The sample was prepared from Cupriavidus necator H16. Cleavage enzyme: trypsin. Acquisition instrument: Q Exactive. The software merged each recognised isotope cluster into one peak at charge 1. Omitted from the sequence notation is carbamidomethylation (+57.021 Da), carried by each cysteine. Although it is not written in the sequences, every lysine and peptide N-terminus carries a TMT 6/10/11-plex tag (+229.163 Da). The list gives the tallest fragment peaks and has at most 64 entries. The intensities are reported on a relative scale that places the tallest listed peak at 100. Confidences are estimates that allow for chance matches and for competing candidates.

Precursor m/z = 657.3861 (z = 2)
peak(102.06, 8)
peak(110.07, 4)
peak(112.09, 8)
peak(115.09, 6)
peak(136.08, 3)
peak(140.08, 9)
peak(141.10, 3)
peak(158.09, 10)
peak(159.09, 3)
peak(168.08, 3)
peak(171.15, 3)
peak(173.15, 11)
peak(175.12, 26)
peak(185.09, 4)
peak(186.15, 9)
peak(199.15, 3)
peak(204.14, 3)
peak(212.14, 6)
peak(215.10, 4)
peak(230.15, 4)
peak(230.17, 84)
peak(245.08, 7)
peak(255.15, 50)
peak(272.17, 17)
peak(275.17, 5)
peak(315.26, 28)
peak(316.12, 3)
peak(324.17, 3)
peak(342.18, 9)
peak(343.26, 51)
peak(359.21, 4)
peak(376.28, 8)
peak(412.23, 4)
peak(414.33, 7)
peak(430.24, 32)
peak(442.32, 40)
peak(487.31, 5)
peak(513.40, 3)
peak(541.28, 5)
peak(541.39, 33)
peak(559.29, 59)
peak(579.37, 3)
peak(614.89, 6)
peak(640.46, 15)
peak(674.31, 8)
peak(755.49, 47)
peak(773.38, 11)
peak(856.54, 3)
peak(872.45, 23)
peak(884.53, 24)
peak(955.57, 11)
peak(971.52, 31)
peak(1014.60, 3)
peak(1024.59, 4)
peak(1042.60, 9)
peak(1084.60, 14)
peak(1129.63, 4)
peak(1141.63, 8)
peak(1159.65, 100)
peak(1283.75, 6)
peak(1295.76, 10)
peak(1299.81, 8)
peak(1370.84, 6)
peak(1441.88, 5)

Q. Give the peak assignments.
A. [(175.12, "y1 +R"), (272.17, "y2 +P"), (359.21, "y3 +S"), (430.24, "y4 +A"), (559.29, "y5 +E"), (674.31, "y6 +D"), (773.38, "y7 +V"), (872.45, "y8 +V"), (971.52, "y9 +V"), (343.26, "b1 +L"), (442.32, "b2 +V"), (541.39, "b3 +V"), (640.46, "b4 +V"), (755.49, "b5 +D"), (884.53, "b6 +E"), (955.57, "b7 +A"), (1042.60, "b8 +S"), (158.09, "y1-NH3"), (255.15, "y2-NH3"), (342.18, "y3-NH3"), (412.23, "y4-H2O"), (541.28, "y5-H2O"), (1024.59, "b8-H2O"), (315.26, "a1"), (414.33, "a2"), (513.40, "a3"), (856.54, "a6"), (1014.60, "a8"), (171.15, "internal-VV-CO"), (185.09, "internal-SP"), (199.15, "internal-VV"), (215.10, "internal-VD"), (245.08, "internal-DE"), (316.12, "internal-DEA"), (102.06, "Imm-E"), (112.09, "Imm-R-NH3"), (230.17, "tag ion")]

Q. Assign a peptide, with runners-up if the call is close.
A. LVVVDEASPR (very high, 99%)

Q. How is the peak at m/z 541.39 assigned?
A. The peak at m/z 541.39 comes from b3, that is, the first 3 residues (LVV), charge 1+.

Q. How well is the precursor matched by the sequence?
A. With a calculated m/z of 657.3850, the error comes to +1.7 ppm.

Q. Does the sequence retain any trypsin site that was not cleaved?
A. No missed cleavages.